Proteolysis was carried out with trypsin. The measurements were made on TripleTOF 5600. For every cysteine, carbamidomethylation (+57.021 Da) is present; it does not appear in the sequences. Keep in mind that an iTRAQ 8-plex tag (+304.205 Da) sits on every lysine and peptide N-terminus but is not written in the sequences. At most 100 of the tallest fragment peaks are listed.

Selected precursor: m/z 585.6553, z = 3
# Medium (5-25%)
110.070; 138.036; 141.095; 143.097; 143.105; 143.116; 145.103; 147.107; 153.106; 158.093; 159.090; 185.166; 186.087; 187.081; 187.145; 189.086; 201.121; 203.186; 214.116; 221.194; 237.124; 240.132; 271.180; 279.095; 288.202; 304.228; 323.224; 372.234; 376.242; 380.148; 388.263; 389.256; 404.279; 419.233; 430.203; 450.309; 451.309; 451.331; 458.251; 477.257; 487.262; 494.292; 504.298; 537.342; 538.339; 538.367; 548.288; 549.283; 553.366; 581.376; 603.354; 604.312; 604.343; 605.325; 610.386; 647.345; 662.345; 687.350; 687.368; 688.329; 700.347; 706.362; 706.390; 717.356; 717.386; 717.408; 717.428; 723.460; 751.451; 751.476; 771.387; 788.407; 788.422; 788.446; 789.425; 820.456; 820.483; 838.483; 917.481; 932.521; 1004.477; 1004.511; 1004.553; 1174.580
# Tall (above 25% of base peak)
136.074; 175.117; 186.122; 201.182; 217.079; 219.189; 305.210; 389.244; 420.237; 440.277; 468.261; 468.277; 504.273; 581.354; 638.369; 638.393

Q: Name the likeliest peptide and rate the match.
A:
1. YIGLSEANVDTIR, 0.99

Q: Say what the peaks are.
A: b1 = 468.277, b3 = 638.393, a1 = 440.277, imm(Y) = 136.074, y1 = 175.117, y4 = 504.273, b2 = 581.354, y3-H2O++ = 186.122, y6 = 717.386, y9 = 1004.511, y8 = 917.481, y3 = 389.256, y5 = 603.354, y2 = 288.202, b5-H2O = 820.483, y7 = 788.422, y1-NH3 = 158.093, a2 = 553.366, y2-NH3 = 271.180, b5 = 838.483, b4 = 751.476, a3 = 610.386, y7-NH3 = 771.387

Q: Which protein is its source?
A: NADP-dependent oxidoreductase domain-containing protein (Ahy_B09g100165, A0A444XW20), residues 159 to 171; it is shared, with other genes numbering 2.